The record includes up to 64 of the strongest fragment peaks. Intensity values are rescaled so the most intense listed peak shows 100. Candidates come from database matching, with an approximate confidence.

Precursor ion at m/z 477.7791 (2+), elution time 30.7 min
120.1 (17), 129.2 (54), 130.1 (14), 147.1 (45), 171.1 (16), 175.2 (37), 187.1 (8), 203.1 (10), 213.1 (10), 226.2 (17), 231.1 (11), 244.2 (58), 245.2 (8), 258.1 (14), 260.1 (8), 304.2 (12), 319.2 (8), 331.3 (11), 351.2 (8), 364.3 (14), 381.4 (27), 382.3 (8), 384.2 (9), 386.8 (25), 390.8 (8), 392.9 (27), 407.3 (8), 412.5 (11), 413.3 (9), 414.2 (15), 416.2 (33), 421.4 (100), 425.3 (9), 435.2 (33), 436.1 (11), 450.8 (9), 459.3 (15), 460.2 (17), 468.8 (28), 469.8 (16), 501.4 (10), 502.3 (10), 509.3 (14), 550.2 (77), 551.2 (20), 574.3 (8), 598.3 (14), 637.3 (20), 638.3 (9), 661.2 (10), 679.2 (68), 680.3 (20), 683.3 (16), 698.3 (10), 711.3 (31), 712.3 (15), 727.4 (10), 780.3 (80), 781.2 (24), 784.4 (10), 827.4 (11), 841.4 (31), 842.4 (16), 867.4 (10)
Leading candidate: IGFKQHPK (secure, 99%)
Calculated monoisotopic mass: 953.5447 Da | Precursor error: -1.1 ppm | Measured neutral mass: 953.544 Da
Marked peaks: {"120.1": "immonium F", "129.2": "y1-H2O", "147.1": "y1", "171.1": "b2", "244.2": "y2", "319.2": "y5++", "392.9": "y6++", "421.4": "y7++", "468.8": "p-H2O++", "509.3": "y4", "574.3": "b5", "637.3": "y5", "638.3": "y5 13C", "711.3": "b6", "712.3": "b6 13C", "784.4": "y6", "841.4": "y7", "842.4": "y7 13C"}

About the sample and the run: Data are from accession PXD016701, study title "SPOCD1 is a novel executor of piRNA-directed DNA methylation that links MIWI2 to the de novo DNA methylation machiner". The analysed material came from Mus musculus. The study asks how the piRNA-guided protein MIWI2 directs de novo DNA methylation of young transposable elements in male foetal germ cells. Anti-HA affinity purifications from foetal testes of mice carrying HA-tagged SPOCD1 were compared with the same purification from wild-type testes to find SPOCD1-associated proteins, with lysates treated with benzonase. Sample conditions: material: foetal testis; time: embryonic day 16.5; genotype: wild type; treatment: benzonase; extract: anti-HA immunoprecipitation. The proteins underwent trypsin digestion. Instrument: Orbitrap Fusion Lumos, HCD. Low-resolution MS/MS; allow 0.5 m/z on fragment masses.